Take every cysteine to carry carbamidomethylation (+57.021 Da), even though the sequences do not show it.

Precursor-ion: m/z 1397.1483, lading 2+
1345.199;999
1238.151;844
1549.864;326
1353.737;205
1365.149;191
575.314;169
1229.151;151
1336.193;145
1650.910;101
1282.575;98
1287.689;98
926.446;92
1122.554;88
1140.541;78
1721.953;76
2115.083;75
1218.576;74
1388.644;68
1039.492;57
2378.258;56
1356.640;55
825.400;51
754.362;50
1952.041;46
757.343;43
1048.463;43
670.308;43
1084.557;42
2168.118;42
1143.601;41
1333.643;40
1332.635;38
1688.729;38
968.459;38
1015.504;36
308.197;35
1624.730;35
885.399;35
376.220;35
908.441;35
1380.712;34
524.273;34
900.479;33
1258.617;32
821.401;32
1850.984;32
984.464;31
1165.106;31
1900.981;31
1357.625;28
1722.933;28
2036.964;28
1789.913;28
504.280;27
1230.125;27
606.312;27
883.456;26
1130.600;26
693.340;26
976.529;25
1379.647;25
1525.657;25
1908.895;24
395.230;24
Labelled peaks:
ion	m/z
y5	670.308
y6	757.343
y7	885.399
y8	1048.463
y10	1282.575
y12	1525.657
y13	1688.729
b17	1908.895
b18	2036.964
y5-CH4SO	606.312
y6-CH4SO	693.340
y7-CH4SO	821.401
y8-CH4SO	984.464
y10-CH4SO	1218.576
y13-CH4SO	1624.730
precursor-CH4SO^2+	1365.149
precursor-NH3^2+	1388.644
Call: IFQGSFGGPTLYENPHYQSPNM(ox)HR
Confidence: very likely, 90%
Molecular formula: C125H177N35O37S | Theoretical neutral mass: 2792.2765 Da | Precursor error: +2.0 ppm | Share of listed intensity explained: 16% | Cleavages seen: 7 of 23 | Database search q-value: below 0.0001 | Taxon: Homo sapiens | Neutral mass: 2792.282 Da | Residues whose order the peaks leave open: I1-L11, E13-N14, P15-H16, P20-R24

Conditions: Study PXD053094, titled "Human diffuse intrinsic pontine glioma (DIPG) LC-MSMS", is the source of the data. The sample is from Homo sapiens. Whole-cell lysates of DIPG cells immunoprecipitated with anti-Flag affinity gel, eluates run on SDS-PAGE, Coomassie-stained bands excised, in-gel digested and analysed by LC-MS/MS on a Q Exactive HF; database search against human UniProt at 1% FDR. The sample: material: anti-Flag immunoprecipitate from whole-cell lysate; extract: Flag affinity pull-down, SDS-PAGE gel bands. The digestion used trypsin. Spectra were recorded on Q Exactive HF using HCD fragmentation.